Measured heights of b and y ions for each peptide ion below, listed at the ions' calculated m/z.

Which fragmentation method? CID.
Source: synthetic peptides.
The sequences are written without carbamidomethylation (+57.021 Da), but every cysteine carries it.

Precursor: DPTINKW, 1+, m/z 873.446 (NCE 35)
	669.36,1.000 = b6
	541.26,0.880 = b5
	333.19,0.090 = y2
	314.13,0.080 = b3
	560.32,0.070 = y4
	758.42,0.010 = y6

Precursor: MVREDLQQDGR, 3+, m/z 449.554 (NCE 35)
	436.72,1.000 = b7++
	475.23,0.885 = y4
	358.69,0.402 = y6++
	558.26,0.391 = b9++
	347.17,0.287 = y3
	631.29,0.264 = b5
	744.37,0.241 = b6
	232.14,0.230 = y2
	603.28,0.195 = y5
	500.75,0.172 = b8++
	372.69,0.161 = b6++
	586.77,0.161 = b10++
	302.15,0.149 = y5++
	608.31,0.149 = y10++
	387.22,0.115 = b3
	231.12,0.069 = b2
	238.12,0.069 = y4++
	316.15,0.069 = b5++
	872.43,0.069 = b7
	416.20,0.057 = y7++
	175.12,0.034 = y1
	516.26,0.034 = b4
	480.72,0.023 = y8++
	716.37,0.023 = y6

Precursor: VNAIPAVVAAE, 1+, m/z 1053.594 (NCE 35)
	906.54,1.000 = b10
	656.36,0.960 = y7
	835.50,0.370 = b9
	764.47,0.290 = b8
	665.40,0.220 = b7
	769.45,0.080 = y8
	840.48,0.040 = y9
	566.33,0.030 = b6
	398.24,0.020 = b4
	389.20,0.010 = y4
	954.53,0.010 = y10

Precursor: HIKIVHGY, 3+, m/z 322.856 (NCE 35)
	364.73,1.000 = b6++
	393.24,0.513 = b7++
	251.15,0.436 = b2
	294.66,0.397 = y5++
	239.10,0.385 = y2
	182.08,0.256 = y1
	379.25,0.256 = b3
	475.23,0.244 = y4
	415.25,0.179 = y7++
	246.67,0.128 = b4++
	376.16,0.090 = y3
	238.12,0.077 = y4++
	591.40,0.064 = b5
	190.13,0.038 = b3++
	588.31,0.038 = y5
	296.20,0.026 = b5++
	358.71,0.026 = y6++

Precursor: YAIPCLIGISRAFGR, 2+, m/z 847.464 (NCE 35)
	673.87,1.000 = y12++
	730.41,0.200 = y13++
	1346.74,0.150 = y12
	1519.81,0.100 = b14
	718.36,0.090 = b6
	450.25,0.080 = y4
	863.48,0.080 = y8
	976.57,0.070 = y9
	765.93,0.060 = y14++
	806.46,0.060 = y7
	831.44,0.060 = b7
	545.33,0.050 = y10++
	1244.68,0.050 = b11
	693.38,0.040 = y6
	731.90,0.040 = b13++
	379.21,0.030 = y3
	432.25,0.030 = y8++
	605.28,0.030 = b5
	606.35,0.030 = y5
	622.84,0.030 = b11++
	888.46,0.030 = b8
	625.35,0.020 = y11++
	658.36,0.020 = b12++
	760.41,0.020 = b14++
	1001.55,0.020 = b9
	1089.65,0.020 = y10
	1249.68,0.020 = y11
	1315.72,0.020 = b12
	1462.79,0.020 = b13
	348.19,0.010 = b3
	488.79,0.010 = y9++

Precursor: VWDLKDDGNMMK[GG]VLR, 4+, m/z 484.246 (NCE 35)
	465.22,1.000 = b8++
	550.28,0.700 = y13+++
	612.30,0.580 = y14+++
	511.93,0.480 = y12+++
	387.27,0.130 = y3
	401.18,0.130 = b3
	629.41,0.110 = y4
	286.15,0.100 = b2
	474.24,0.100 = y11+++
	446.25,0.090 = y6++
	288.20,0.060 = y2
	587.76,0.060 = b10++
	380.73,0.050 = y5++
	522.24,0.050 = b9++
	175.12,0.040 = y1
	315.21,0.040 = y4++
	514.27,0.040 = b4
	531.78,0.040 = y8++
	589.29,0.040 = y9++
	646.81,0.040 = y10++
	516.57,0.030 = b12+++
	653.28,0.030 = b11++
	760.45,0.030 = y5
	354.86,0.020 = y8+++
	379.20,0.020 = b6++
	393.20,0.020 = y9+++
	431.54,0.020 = y10+++
	436.71,0.020 = b7++
	503.27,0.020 = y7++
	642.36,0.020 = b5
	710.86,0.020 = y11++
	757.39,0.020 = b6
	767.40,0.020 = y12++
	774.35,0.020 = b12++
	297.83,0.010 = y6+++
	824.91,0.010 = y13++
	1043.48,0.010 = b9

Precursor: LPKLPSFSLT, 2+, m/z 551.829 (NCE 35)
	492.30,1.000 = b9++
	495.29,0.840 = y9++
	435.76,0.440 = b8++
	452.32,0.370 = b4
	870.51,0.310 = b8
	651.33,0.280 = y6
	783.48,0.260 = b7
	892.51,0.180 = y8
	983.59,0.180 = b9
	339.24,0.130 = b3
	764.42,0.120 = y7
	989.57,0.120 = y9
	467.25,0.090 = y4
	233.15,0.080 = y2
	320.18,0.050 = y3
	446.76,0.050 = y8++
	636.41,0.040 = b6
	211.14,0.030 = b2
	392.24,0.030 = b7++

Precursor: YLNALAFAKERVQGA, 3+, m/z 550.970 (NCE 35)
	688.89,1.000 = b12++
	687.88,0.610 = y13++
	277.15,0.130 = b2
	630.86,0.130 = y12++
	744.42,0.110 = y14++
	595.34,0.080 = y11++
	391.20,0.030 = b3
	462.23,0.030 = b4
	503.28,0.030 = y9++
	538.80,0.020 = y10++

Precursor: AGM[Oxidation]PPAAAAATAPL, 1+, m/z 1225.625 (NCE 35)
	997.48,1.000 = b12
	950.53,0.160 = y11
	926.44,0.120 = b11
	825.39,0.100 = b10
	754.36,0.070 = b9
	683.32,0.050 = b8
	1094.53,0.040 = b13
	612.28,0.030 = b7

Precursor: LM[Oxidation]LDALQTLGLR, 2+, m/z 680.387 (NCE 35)
	1099.65,1.000 = y10
	559.36,0.440 = y5
	800.50,0.440 = y7
	986.56,0.420 = y9
	345.22,0.410 = y3
	687.41,0.390 = y6
	801.42,0.350 = b7
	871.54,0.320 = y8
	560.27,0.290 = b5
	261.13,0.220 = b2
	1015.55,0.210 = b9
	458.31,0.160 = y4
	489.24,0.150 = b4
	623.84,0.140 = y11++
	374.21,0.100 = b3
	902.47,0.090 = b8
	1185.65,0.080 = b11
	673.36,0.060 = b6
	288.20,0.050 = y2
	1072.57,0.050 = b10
	550.33,0.030 = y10++

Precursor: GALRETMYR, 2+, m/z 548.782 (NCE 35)
	527.29,1.000 = b5
	922.45,0.910 = b8
	699.31,0.790 = y5
	759.38,0.740 = b7
	570.27,0.640 = y4
	175.12,0.280 = y1
	398.25,0.230 = b4
	469.22,0.190 = y3
	338.18,0.160 = y2
	628.34,0.140 = b6
	484.75,0.120 = y7++
	428.21,0.100 = y6++
	520.27,0.100 = y8++
	242.15,0.050 = b3
	461.73,0.030 = b8++
	855.41,0.020 = y6
	968.50,0.020 = y7
	380.19,0.010 = b7++

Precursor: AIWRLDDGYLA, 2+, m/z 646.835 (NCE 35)
	602.31,1.000 = b10++
	1090.53,0.550 = b9
	545.77,0.360 = b9++
	203.14,0.050 = y2
	554.77,0.050 = y9++
	870.45,0.050 = b7
	755.42,0.040 = b6
	527.31,0.030 = b4
	538.25,0.030 = y5
	1108.54,0.030 = y9
	611.32,0.020 = y10++
	640.39,0.020 = b5
	766.36,0.020 = y7
	927.47,0.020 = b8
	371.21,0.010 = b3
	423.22,0.010 = y4
	464.24,0.010 = b8++
	922.46,0.010 = y8

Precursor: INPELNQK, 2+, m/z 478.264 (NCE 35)
	728.39,1.000 = y6
	228.13,0.380 = b2
	364.70,0.370 = y6++
	421.72,0.050 = y7++
	389.21,0.030 = y3
	567.31,0.010 = b5